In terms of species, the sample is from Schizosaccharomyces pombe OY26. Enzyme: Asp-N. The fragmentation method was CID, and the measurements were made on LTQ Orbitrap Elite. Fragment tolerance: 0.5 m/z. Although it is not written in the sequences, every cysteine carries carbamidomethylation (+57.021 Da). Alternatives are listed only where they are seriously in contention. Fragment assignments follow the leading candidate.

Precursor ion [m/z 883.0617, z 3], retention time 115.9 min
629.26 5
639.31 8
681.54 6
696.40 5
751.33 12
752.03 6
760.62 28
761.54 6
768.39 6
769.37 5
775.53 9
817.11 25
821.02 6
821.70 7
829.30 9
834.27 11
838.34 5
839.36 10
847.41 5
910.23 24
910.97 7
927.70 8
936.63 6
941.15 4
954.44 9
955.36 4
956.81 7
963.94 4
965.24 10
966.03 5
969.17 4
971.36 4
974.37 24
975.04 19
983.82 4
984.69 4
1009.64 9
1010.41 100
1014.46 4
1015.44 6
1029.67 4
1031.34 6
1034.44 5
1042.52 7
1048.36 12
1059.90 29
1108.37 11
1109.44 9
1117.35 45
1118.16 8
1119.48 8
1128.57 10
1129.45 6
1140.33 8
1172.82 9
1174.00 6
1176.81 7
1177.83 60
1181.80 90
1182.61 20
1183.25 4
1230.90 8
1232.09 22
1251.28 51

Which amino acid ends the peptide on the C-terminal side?
Glutamate, written E.

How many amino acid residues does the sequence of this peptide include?
23 residues long.

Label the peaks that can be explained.
y6 (768.39); y7 +A (839.36); y8 +D (954.44); y10 +GE (1140.33); y11++ +H (639.31); y13++ +EI (760.62); y14++ +L (817.11); y15++ +W (910.23); y16++ +E (974.37); y17++ +A (1010.41); y18++ +V (1059.90); y19++ +D (1117.35); y20++ +E (1181.80); y21++ +V (1230.90); b8 (829.30); b9 +W (1015.44); b10 +L (1128.57); b15++ (847.41); b19++ (1048.36); b22+++ +EEF (834.27); y6-NH3 or y13-H2O++ (751.33); y8 isotope (955.36); b10 isotope (1129.45)

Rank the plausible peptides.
{"DAVEDVAEWLEIHGEDASKEEFE": "99%"}

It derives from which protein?
Endoplasmic reticulum chaperone BiP (bip1, P36604), residues 601 to 623.

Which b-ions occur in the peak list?
b8, b9, b10, b15, b19 and b22.

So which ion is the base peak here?
m/z 1010.41 is y17++: the last 17 residues (AEWLEIHGEDASKEEFE), charge 2+.

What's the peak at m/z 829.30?
The peak at m/z 829.30 belongs to b8, i.e. the first 8 residues (DAVEDVAE), charge 1+.